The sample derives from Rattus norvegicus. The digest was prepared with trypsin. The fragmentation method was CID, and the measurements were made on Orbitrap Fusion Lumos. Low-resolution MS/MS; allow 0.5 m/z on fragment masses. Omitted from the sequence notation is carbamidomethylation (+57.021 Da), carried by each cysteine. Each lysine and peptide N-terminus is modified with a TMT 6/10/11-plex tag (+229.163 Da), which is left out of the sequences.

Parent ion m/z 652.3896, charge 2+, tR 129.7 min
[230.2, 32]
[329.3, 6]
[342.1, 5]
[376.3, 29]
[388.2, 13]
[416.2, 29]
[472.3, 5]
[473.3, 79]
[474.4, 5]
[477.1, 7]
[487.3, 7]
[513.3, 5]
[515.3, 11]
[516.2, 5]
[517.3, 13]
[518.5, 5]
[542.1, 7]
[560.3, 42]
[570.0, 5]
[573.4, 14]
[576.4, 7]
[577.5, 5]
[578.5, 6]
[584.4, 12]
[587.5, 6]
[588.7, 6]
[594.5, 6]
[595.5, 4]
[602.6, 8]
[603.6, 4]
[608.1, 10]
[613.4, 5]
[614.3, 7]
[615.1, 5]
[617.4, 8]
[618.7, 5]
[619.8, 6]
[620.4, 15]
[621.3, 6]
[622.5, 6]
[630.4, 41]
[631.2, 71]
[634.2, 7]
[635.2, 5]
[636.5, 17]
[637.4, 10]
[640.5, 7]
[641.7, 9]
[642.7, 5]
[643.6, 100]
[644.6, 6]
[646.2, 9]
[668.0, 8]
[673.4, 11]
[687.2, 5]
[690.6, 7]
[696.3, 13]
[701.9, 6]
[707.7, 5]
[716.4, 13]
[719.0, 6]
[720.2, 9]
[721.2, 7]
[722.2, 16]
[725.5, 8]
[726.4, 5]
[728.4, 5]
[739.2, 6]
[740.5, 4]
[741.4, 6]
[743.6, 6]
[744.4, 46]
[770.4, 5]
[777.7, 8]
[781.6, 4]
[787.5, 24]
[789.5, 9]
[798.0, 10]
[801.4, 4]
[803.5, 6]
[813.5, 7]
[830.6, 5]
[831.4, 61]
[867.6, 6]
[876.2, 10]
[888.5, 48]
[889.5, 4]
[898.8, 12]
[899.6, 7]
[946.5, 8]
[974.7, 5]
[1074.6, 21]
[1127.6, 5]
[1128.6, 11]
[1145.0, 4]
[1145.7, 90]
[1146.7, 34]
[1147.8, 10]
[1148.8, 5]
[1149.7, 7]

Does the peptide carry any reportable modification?
Nope.

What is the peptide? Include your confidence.
WTNLSPK
Confidence: 0.99

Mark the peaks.
376.3  y1
388.2  a1
416.2  b1
473.3  y2
474.4  y2 isotope
517.3  b2
560.3  y3
613.4  b3-H2O
614.3  b3-NH3
631.2  b3
643.6  precursor-H2O^2
673.4  y4
716.4  a4
744.4  b4
770.4  y5-NH3
787.5  y5
803.5  a5
813.5  b5-H2O
831.4  b5
888.5  y6
889.5  y6 isotope

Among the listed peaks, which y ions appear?
y1, y2, y3, y4, y5 and y6.

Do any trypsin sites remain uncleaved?
None.

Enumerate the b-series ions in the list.
b1, b2, b3, b4 and b5.